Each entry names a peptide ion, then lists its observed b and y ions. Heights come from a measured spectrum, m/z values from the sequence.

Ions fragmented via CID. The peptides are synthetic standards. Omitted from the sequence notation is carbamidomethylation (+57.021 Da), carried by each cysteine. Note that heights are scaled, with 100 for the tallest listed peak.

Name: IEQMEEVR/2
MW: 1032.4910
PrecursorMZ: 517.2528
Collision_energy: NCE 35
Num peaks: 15
175.119 6 y1
243.134 36 b2
274.187 14 y2
371.193 20 b3
396.189 24 y6²⁺
403.230 12 y3
460.711 5 y7²⁺
502.233 7 b4
532.273 21 y4
631.276 5 b5
663.313 42 y5
760.318 6 b6
791.372 100 y6
859.387 6 b7
920.414 8 y7

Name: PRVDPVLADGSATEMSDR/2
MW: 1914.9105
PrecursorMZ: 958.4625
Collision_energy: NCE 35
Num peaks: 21
353.230 3 b3
468.257 100 b4
508.218 9 y4
510.777 1 b10²⁺
637.261 1 y5
664.378 2 b6
770.377 1 b15²⁺
777.462 4 b7
809.346 2 y7
848.499 4 b8
871.407 1 b17²⁺
896.378 2 y8
909.936 2 y17²⁺
953.399 21 y9
963.526 7 b9
1068.426 3 y10
1139.463 3 y11
1252.547 2 y12
1408.707 3 b14
1448.669 46 y14
1741.806 3 b17

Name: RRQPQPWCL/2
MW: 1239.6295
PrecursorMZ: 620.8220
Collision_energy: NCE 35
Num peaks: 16
292.133 20 y2
313.210 11 b2
333.693 4 b5²⁺
382.220 6 b6²⁺
441.268 14 b3
475.259 20 b7²⁺
478.212 7 y3
538.321 10 b4
555.275 61 b8²⁺
575.265 100 y4
666.379 17 b5
703.323 3 y5
763.432 1 b6
800.376 28 y6
928.435 6 y7
1084.536 6 y8

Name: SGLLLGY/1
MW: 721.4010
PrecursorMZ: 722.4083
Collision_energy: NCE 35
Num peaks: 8
239.103 1 y2
258.145 12 b3
352.187 7 y3
371.229 34 b4
465.271 8 y4
484.313 100 b5
541.334 56 b6
578.355 2 y5

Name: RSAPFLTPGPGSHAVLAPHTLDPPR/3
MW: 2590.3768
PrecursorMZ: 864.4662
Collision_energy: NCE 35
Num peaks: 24
369.224 25 y3
653.339 5 b13²⁺
672.383 2 b6
688.857 12 b14²⁺
738.391 13 b15²⁺
755.910 2 y14²⁺
773.430 7 b7
784.421 2 y15²⁺
794.933 15 b16²⁺
830.452 20 b17²⁺
832.947 6 y16²⁺
835.442 2 y7
909.984 4 y18²⁺
932.495 14 y8
947.508 3 b19²⁺
998.032 1 b20²⁺
1003.532 6 y9
1054.574 2 b21²⁺
1112.087 100 b22²⁺
1116.616 6 y10
1168.611 2 b12
1215.684 4 y11
1286.722 2 y12
1659.897 3 b17

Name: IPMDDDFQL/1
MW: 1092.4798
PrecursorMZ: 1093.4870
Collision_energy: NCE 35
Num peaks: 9
457.212 10 b4
572.238 15 b5
637.283 2 y5
687.265 46 b6
752.310 6 y6
834.334 28 b7
883.350 4 y7
962.392 100 b8
980.403 59 y8

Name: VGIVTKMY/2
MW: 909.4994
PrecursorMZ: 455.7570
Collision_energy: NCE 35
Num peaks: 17
157.097 6 b2
182.081 24 y1
270.181 36 b3
271.636 4 y4²⁺
313.122 12 y2
365.220 3 b7²⁺
369.250 29 b4
377.712 40 y6²⁺
406.223 1 y7²⁺
441.217 13 y3
470.297 5 b5
542.264 75 y4
598.392 12 b6
641.333 100 y5
729.433 44 b7
754.417 21 y6
811.438 22 y7

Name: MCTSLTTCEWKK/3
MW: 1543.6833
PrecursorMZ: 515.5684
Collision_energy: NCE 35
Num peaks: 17
275.208 5 y2
292.078 13 b2
375.684 1 y5²⁺
393.126 2 b3
426.208 2 y6²⁺
461.287 2 y3
476.731 4 y7²⁺
480.158 2 b4
533.273 3 y8²⁺
576.790 7 y9²⁺
590.330 2 y4
627.313 100 y10²⁺
699.796 3 b11²⁺
707.329 93 y11²⁺
750.360 2 y5
851.408 2 y6
952.456 1 y7

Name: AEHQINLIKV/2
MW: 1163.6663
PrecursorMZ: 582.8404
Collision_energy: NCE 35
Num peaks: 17
201.087 1 b2
246.181 31 y2
338.146 10 b3
359.265 6 y3
403.711 4 b7²⁺
460.253 3 b8²⁺
466.204 17 b4
472.349 5 y4
482.801 100 y8²⁺
524.301 10 b9²⁺
547.322 6 y9²⁺
693.331 7 b6
699.476 15 y6
806.416 26 b7
827.535 16 y7
919.500 92 b8
964.594 4 y8

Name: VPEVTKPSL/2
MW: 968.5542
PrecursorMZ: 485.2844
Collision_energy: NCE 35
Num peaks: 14
197.128 4 b2
316.187 5 y3
326.171 4 b3
376.221 4 b7²⁺
419.737 16 b8²⁺
425.239 3 b4
435.750 100 y8²⁺
444.282 2 y4
545.329 7 y5
644.398 7 y6
654.382 2 b6
773.440 10 y7
838.467 7 b8
870.493 2 y8

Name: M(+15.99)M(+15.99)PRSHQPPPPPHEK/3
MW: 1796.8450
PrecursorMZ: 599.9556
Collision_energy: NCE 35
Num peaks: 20
276.155 2 y2
295.078 2 b2
352.690 12 y6²⁺
386.665 6 b6²⁺
401.216 12 y7²⁺
449.743 100 y8²⁺
450.694 68 b7²⁺
499.221 8 b8²⁺
513.772 1 y9²⁺
548.232 3 b4
582.301 5 y10²⁺
607.320 3 y5
704.373 18 y6
752.394 10 y13²⁺
761.856 5 b13²⁺
772.323 16 b6
801.425 16 y7
826.377 1 b14²⁺
898.478 40 y8
900.381 59 b7

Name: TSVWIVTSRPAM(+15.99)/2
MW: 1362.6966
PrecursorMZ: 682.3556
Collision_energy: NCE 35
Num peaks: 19
237.090 2 y2
288.155 1 b3
334.143 45 y3
445.742 2 y8²⁺
474.235 6 b4
490.244 25 y4
538.781 6 y9²⁺
577.276 23 y5
587.319 11 b5
588.316 5 y10²⁺
599.833 3 b11²⁺
631.832 3 y11²⁺
777.392 37 y7
787.435 7 b7
874.467 8 b8
890.476 14 y8
1030.568 100 b9
1076.556 7 y9
1198.658 3 b11

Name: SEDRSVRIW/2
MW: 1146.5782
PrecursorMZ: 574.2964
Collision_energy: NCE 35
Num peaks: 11
205.097 3 y1
217.082 2 b2
318.181 3 y2
408.746 61 y6²⁺
415.709 33 b7²⁺
466.259 100 y7²⁺
472.251 6 b8²⁺
474.282 4 y3
488.210 3 b4
660.383 12 y5
674.310 3 b6